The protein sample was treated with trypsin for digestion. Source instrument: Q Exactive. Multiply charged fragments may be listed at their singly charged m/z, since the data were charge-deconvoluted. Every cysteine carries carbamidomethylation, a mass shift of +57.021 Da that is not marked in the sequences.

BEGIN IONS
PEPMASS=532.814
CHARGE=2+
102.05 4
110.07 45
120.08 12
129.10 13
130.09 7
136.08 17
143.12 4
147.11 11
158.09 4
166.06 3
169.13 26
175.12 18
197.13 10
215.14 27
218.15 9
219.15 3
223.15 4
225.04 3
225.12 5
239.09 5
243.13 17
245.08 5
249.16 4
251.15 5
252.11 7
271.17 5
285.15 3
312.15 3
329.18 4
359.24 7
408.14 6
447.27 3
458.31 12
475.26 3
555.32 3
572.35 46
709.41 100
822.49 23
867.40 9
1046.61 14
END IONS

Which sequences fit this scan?
ELIHNVALR
Probability: 99%

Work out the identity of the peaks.
102.05: a1
110.07: imm. H
158.09: y1-NH3
175.12: y1
215.14: a2
223.15: int IH-CO
225.12: b2-H2O
243.13: b2
251.15: int IH
252.11: int HN
271.17: y2-NH3
285.15: int NVA
359.24: y3
458.31: y4
475.26: b4-H2O
555.32: y5-NH3
572.35: y5
709.41: y6
822.49: y7

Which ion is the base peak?
Peak m/z 709.41 -> y6: the last 6 residues (HNVALR), charge 1+.

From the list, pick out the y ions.
y1, y3, y4, y5, y6 and y7.

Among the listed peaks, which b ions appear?
b2.